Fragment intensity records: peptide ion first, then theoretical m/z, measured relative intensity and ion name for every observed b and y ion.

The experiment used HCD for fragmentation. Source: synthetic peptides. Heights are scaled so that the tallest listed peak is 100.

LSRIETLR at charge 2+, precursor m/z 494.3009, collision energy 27
175.119 | 100 y1
201.123 | 26 b2
288.203 | 8 y2
350.703 | 3 b6^2
357.224 | 21 b3
389.251 | 39 y3
394.243 | 8 y6^2
437.759 | 10 y7^2
470.309 | 6 b4
518.293 | 22 y4
599.351 | 59 b5
631.377 | 40 y5
700.399 | 24 b6
813.483 | 66 b7

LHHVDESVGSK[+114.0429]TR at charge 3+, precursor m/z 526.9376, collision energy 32
175.119 | 3 y1
251.150 | 10 b2
276.167 | 6 y2
301.656 | 8 b5^2
303.172 | 7 y4^2
331.683 | 6 y5^2
366.177 | 10 b6^2
381.217 | 4 y6^2
388.209 | 8 b3
409.693 | 14 b7^2
487.278 | 6 b4
489.254 | 2 y8^2
518.305 | 7 y3
602.305 | 6 b5
605.337 | 18 y4
662.358 | 100 y5
664.831 | 9 y11^2
733.361 | 2 y12^2
761.426 | 8 y6
818.379 | 19 b7
848.458 | 4 y7
1092.528 | 4 y9

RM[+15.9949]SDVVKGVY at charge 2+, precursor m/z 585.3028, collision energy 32
182.081 | 37 y1
281.150 | 11 y2
303.139 | 1 b5^2
338.171 | 3 y3
416.721 | 5 b7^2
445.232 | 100 b8^2
466.266 | 31 y4
494.766 | 38 b9^2
506.203 | 31 b4
565.334 | 2 y5
605.271 | 41 b5
664.403 | 1 y6
704.340 | 86 b6
832.435 | 13 b7
889.456 | 6 b8

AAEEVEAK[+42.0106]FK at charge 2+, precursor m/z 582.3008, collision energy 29
143.081 | 67 b2
147.113 | 15 y1
272.124 | 28 b3
294.181 | 26 y2
382.221 | 11 y6^2
401.167 | 28 b4
464.287 | 28 y3
500.235 | 7 b5
511.264 | 2 y8^2
535.324 | 51 y4
664.366 | 100 y5
700.315 | 1 b7
763.435 | 83 y6
870.420 | 2 b8
892.477 | 69 y7
1021.520 | 44 y8
1092.557 | 3 y9

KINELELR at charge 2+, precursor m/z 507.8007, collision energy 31
175.119 | 8 y1
242.186 | 5 b2
288.203 | 21 y2
356.229 | 2 b3
417.246 | 5 y3
530.330 | 14 y4
659.372 | 12 y5
727.398 | 4 b6
773.415 | 100 y6
840.483 | 1 b7
886.499 | 56 y7

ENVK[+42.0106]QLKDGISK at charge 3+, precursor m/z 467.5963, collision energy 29
147.113 | 11 y1
234.145 | 23 y2
244.093 | 6 b2
324.190 | 11 y6^2
380.732 | 9 y7^2
404.250 | 13 y4
444.761 | 12 y8^2
519.277 | 24 y5
529.814 | 100 y9^2
579.348 | 39 y10^2
636.370 | 8 y11^2
647.372 | 10 y6
760.456 | 12 y7
888.515 | 7 y8
1058.620 | 2 y9

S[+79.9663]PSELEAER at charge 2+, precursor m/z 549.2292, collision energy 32
175.119 | 23 y1
265.058 | 16 b2
304.162 | 7 y2
375.199 | 33 y3
465.730 | 27 y8^2
504.241 | 64 y4
617.325 | 88 y5
746.368 | 100 y6
833.400 | 47 y7
930.453 | 15 y8

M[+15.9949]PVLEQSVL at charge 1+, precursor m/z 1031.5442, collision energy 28
132.102 | 2 y1
231.170 | 1 y2
245.095 | 37 b2
344.164 | 100 b3
446.261 | 12 y4
457.248 | 86 b4
575.304 | 6 y5
586.291 | 96 b5
688.388 | 11 y6
714.349 | 69 b6
787.456 | 2 y7
801.381 | 54 b7
884.509 | 6 y8
900.450 | 35 b8

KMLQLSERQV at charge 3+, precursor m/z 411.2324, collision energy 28
118.086 | 26 y1
246.145 | 1 y2
251.146 | 6 b4^2
260.143 | 3 b2
307.688 | 2 b5^2
309.664 | 7 y5^2
351.204 | 6 b6^2
366.206 | 4 y6^2
373.227 | 14 b3
402.246 | 22 y3
493.776 | 7 b8^2
501.285 | 51 b4
531.289 | 55 y4
557.805 | 18 b9^2
614.369 | 15 b5
618.321 | 100 y5
731.405 | 18 y6